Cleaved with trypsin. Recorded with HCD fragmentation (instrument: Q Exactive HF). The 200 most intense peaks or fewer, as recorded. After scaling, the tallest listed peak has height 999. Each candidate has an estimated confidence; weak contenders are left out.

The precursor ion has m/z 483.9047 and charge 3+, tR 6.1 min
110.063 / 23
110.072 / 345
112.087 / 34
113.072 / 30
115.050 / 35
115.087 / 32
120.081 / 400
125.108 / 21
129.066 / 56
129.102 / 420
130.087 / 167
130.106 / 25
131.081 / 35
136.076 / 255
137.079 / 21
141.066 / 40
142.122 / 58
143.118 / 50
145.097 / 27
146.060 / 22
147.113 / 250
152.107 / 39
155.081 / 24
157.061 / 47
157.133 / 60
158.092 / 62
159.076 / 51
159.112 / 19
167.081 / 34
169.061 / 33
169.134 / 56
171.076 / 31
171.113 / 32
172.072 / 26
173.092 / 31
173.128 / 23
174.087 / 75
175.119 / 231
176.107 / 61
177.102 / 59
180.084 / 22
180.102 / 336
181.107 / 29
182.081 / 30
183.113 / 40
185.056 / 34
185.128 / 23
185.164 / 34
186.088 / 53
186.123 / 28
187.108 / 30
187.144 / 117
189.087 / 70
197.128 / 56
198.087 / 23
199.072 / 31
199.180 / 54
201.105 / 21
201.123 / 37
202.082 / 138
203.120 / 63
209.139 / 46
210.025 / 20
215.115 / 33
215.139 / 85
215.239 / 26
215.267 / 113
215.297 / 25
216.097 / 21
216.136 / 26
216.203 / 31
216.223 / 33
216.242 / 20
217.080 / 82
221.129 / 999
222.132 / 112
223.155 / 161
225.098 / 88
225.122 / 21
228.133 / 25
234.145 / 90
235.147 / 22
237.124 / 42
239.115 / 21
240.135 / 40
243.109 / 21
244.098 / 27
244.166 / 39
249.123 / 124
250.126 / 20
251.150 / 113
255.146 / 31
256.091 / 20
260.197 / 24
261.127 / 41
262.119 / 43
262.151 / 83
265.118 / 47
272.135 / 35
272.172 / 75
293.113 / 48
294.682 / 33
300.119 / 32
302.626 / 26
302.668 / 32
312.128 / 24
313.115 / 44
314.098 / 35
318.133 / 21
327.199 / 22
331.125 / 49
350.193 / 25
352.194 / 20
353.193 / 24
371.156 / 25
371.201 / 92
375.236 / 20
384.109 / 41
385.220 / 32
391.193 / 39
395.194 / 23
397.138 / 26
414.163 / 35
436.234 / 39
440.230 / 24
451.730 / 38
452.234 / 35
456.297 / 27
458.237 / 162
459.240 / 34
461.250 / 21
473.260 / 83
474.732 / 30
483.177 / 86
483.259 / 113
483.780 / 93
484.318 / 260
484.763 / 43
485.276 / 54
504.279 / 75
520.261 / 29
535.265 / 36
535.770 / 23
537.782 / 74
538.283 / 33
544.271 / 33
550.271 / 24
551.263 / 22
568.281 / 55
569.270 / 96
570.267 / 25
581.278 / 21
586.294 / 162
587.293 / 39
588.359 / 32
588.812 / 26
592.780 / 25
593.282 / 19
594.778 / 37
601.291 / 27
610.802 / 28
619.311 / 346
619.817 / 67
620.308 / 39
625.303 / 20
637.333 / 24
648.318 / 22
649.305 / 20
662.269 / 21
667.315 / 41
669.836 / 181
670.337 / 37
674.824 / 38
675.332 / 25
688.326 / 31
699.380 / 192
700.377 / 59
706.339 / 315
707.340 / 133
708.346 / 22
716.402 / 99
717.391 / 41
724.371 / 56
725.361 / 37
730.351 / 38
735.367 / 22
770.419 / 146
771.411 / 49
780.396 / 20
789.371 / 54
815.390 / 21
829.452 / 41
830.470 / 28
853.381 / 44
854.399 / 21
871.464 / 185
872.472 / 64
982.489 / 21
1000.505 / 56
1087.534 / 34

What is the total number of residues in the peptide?
13 amino acid residues.

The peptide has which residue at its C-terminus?
Lysine, i.e. K.

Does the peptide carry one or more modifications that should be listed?
None to report.

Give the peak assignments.
  147.11 y1+
  234.15 y2+
  371.20 y3+
  458.24 y4+
  586.29 y5+
  699.38 y6+
  350.19 y6++
  770.42 y7+
  871.46 y8+
  436.23 y8++
  1000.51 y9+
  1087.53 y10+
  544.27 y10++
  601.29 y11++
  674.82 y12++
  249.12 b2+
  129.10 y1-H2O+
  130.09 y1-NH3+
  216.14 y2-H2O+
  353.19 y3-H2O+
  177.10 y3-H2O++
  440.23 y4-H2O+
  568.28 y5-H2O+
  569.27 y5-NH3+
  982.49 y9-H2O+
  535.27 y10-H2O++
  592.78 y11-NH3++
  662.27 b6-H2O+
  221.13 a2+
  312.13 internal-SHS
  313.12 internal-NSE-H2O
  331.13 internal-NSE
  110.07 imm(H)
  120.08 imm(F)
  130.11 y1-H2O+ iso1
  222.13 a2+ iso1
  235.15 y2+ iso1
  250.13 b2+ iso1
  459.24 y4+ iso1
  535.77 y10-H2O++ iso1
  587.29 y5+ iso1
  593.28 y11-NH3++ iso1
  675.33 y12++ iso1
  700.38 y6+ iso1
  872.47 y8+ iso1

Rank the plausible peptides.
TFNSETALQSHSK
Assignment confidence: confident, 99%